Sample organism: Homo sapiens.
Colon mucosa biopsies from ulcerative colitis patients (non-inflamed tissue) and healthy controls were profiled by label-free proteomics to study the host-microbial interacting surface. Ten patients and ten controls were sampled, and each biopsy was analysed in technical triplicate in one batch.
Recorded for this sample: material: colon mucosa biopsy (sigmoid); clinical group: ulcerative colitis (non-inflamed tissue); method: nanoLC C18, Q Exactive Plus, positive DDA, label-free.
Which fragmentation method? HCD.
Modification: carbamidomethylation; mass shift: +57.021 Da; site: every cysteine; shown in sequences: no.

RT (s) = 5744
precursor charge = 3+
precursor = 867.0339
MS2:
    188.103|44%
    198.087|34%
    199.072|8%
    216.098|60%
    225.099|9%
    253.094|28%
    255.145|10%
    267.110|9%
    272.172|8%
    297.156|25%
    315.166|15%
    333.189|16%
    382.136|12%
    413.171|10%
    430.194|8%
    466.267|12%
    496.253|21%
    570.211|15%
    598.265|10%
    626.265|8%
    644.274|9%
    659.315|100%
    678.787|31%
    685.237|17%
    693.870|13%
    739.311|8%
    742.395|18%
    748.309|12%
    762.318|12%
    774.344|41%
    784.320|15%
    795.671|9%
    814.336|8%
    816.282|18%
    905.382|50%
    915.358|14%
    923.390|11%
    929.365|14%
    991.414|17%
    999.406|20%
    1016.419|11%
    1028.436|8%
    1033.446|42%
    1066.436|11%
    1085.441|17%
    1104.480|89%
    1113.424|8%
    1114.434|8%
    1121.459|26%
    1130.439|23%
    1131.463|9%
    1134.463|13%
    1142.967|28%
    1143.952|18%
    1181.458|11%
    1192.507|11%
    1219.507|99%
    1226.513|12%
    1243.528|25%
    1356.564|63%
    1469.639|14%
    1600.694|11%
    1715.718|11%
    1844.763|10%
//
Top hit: NTVDTSHEDMIHDAQMDYYGTR
Match probability: 99%
Mods: none
Formula: C107H159N31O41S2
Theoretical neutral mass: 2598.0751 Da
Mass error: +1.8 ppm
Intensity explained: 77%
Backbone bonds with an ion: 17 of 21
Order not shown by the fragments: N1-T2, T5-S6, G20-R22
Interpreted peaks: 188.103 [a2], 198.087 [b2-H2O], 199.072 [b2-NH3], 216.098 [b2], 225.099 [internal SH], 253.094 [internal HD], 267.110 [internal HE], 297.156 [b3-H2O], 315.166 [b3], 333.189 [y3], 382.136 [internal HED], 413.171 [b4-NH3], 430.194 [b4], 496.253 [y4], 659.315 [y5], 678.787 [y11^2+], 739.311 [b13-H2O^2+], 748.309 [b13^2+], 762.318 [y19^3+], 774.344 [y6], 905.382 [y7], 991.414 [y16^2+], 999.406 [b9], 1016.419 [y8-NH3], 1033.446 [y8], 1104.480 [y9], 1113.424 [b10-NH3], 1114.434 [b10-NH3 iso1], 1130.439 [b10], 1134.463 [y19-NH3^2+], 1142.967 [y19^2+], 1192.507 [y20^2+], 1219.507 [y10], 1243.528 [b11], 1356.564 [y11], 1469.639 [y12], 1600.694 [y13], 1715.718 [y14], 1844.763 [y15]